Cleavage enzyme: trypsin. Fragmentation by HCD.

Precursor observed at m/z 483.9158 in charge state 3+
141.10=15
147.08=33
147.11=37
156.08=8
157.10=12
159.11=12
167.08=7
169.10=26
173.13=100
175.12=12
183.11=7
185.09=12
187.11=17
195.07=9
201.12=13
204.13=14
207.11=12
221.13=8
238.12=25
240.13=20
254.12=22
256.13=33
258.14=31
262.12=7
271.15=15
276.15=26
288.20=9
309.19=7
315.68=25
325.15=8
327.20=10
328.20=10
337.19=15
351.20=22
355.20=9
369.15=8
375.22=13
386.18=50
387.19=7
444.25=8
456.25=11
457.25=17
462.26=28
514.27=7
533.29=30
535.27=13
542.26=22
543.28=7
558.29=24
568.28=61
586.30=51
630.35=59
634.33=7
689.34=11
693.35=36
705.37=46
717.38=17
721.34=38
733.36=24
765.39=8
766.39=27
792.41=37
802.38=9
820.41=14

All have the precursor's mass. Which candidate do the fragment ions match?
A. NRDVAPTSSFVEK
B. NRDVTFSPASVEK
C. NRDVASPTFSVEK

B.

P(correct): 99%
Fragment assignments: y(1) +K (147.11); y(2) +E (276.15); y(3) +V (375.22); y(4) +S (462.26); y(5) +A (533.29); y(6) +P (630.35); y(6)++ (315.68); y(7) +S (717.38); b(2) +NR (271.15); b(3) +D (386.18); b(5) +VT (586.30); b(6) +F (733.36); y(2)-H2O (258.14); y(4)-H2O (444.25); b(2)-NH3 (254.12); b(3)-NH3 (369.15); b(5)-H2O (568.28); b(7)-H2O (802.38); a(6) (705.37); int(SPA-H2O) (238.12); int(SPA) (256.13); int(ASVE) (387.19)